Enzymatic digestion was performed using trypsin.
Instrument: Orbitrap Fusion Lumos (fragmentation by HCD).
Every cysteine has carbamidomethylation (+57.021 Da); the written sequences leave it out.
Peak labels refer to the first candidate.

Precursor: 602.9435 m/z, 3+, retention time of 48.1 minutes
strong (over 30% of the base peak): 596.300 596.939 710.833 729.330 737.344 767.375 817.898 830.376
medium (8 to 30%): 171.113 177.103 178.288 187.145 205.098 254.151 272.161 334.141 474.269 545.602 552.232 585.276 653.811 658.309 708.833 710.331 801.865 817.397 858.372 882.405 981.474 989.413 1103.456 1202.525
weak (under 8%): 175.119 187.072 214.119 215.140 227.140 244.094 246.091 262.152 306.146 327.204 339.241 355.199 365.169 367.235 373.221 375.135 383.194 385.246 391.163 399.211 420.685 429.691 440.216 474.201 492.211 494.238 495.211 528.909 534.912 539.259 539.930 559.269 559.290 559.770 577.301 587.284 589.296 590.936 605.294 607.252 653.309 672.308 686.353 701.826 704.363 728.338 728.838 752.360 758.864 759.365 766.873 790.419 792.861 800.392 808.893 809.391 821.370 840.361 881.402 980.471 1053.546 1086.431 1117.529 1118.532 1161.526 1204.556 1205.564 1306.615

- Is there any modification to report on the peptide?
  No reportable modification.

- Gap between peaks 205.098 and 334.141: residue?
  Gap of 129.043 observed, consistent with residue mass 129.043 for glutamate (E).

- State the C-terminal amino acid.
  R, that is, arginine.

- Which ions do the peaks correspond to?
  [(175.119, "y1 +R"), (262.152, "y2 +S"), (399.211, "y3 +H"), (585.276, "y5 +GE"), (672.308, "y6 +S"), (729.330, "y7 +G"), (365.169, "y7++"), (858.372, "y8 +E"), (429.691, "y8++"), (989.413, "y9 +M"), (495.211, "y9++"), (1103.456, "y10 +N"), (552.232, "y10++"), (1202.525, "y11 +V"), (658.309, "y12++ +I"), (708.833, "y13++ +T"), (737.344, "y14++ +G"), (801.865, "y15++ +E"), (534.912, "y15+++"), (830.376, "y16++ +G"), (205.098, "b2 +FG"), (334.141, "b3 +E"), (391.163, "b4 +G"), (492.211, "b5 +T"), (605.294, "b6 +I"), (704.363, "b7 +V"), (840.361, "y8-H2O"), (420.685, "y8-H2O++"), (1086.431, "y10-NH3"), (728.338, "y14-H2O++"), (728.838, "y14-NH3++"), (792.861, "y15-H2O++"), (821.370, "y16-H2O++"), (474.201, "b5-H2O"), (587.284, "b6-H2O"), (686.353, "b7-H2O"), (800.392, "b8-H2O"), (177.103, "a2"), (306.146, "a3"), (577.301, "a6"), (596.939, "parent-H2O+++"), (187.072, "internal GE"), (187.145, "internal TI-CO"), (214.119, "internal VN"), (215.140, "internal TI"), (244.094, "internal GEG"), (246.091, "internal NM"), (327.204, "internal IVN"), (375.135, "internal NME")]

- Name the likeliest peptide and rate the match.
  FGEGTIVNMEGSGEHSR (prob. 99%)
Likely also present: GITINTSHVEYDTPTR/3 at m/z 601.97, with b2 171.113, b3 272.161, y3 373.221, b4 385.246, y4 474.269, y5 589.296, y6 752.360, y7 881.402, y8 980.471, y9 1117.529, y10 1204.556